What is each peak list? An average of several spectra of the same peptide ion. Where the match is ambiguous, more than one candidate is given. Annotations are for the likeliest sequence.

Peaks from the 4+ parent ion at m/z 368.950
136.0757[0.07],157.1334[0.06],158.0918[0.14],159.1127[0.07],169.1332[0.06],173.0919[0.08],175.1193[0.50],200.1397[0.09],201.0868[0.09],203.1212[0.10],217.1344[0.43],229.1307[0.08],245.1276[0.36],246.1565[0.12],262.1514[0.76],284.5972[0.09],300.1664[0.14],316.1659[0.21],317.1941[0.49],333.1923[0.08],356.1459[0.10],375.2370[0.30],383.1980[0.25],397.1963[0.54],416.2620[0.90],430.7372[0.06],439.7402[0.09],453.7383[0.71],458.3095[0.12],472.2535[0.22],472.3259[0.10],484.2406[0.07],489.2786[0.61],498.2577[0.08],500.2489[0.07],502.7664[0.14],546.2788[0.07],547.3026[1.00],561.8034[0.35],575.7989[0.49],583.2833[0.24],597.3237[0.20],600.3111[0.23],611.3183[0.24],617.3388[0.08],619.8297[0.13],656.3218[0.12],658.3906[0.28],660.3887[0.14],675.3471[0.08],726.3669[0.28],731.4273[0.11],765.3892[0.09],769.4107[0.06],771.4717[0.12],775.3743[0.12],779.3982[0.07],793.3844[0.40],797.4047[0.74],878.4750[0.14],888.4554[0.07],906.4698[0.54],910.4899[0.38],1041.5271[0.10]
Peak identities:
- 175.1193: y1 +R
- 246.1565: y2 +A
- 317.1941: y3 +A
- 416.2620: y4 +V
- 484.2406: b4
- 597.3237: b5 +I
- 726.3669: b6 +E
- 797.4047: b7 +A
- 910.4899: b8 +L
- 158.0918: y1-NH3
- 229.1307: y2-NH3
- 300.1664: y3-NH3
- 779.3982: b7-H2O
- 769.4107: a7
- 356.1459: int PEE
Potential peptides: {"KPEEIEALM[Oxidation]VAAR": "99%"}
Monoisotopic mass: 1471.7705 Da; Cleavages seen: 9 of 12; Organism: Escherichia coli

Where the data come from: The material is from Escherichia coli. Fragmentation | HCD.